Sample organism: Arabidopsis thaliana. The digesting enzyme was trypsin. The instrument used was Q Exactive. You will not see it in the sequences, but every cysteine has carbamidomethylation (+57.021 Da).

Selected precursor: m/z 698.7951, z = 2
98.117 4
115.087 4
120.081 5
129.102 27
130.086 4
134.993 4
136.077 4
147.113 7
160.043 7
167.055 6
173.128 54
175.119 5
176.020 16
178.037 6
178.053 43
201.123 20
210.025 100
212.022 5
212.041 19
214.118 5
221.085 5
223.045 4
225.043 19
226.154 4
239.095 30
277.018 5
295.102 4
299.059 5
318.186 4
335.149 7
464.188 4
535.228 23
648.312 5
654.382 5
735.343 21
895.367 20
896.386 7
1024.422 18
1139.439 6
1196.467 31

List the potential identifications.
SLGDECSIAECR
Match confidence: secure

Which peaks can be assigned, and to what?
173.128 = a2 | 1196.467 = y10 | 535.228 = y4 | 735.343 = y6 | 895.367 = y7 | 201.123 = b2 | 1024.422 = y8 | 335.149 = y2 | 1139.439 = y9 | 648.312 = y5 | 175.119 = y1 | 464.188 = y3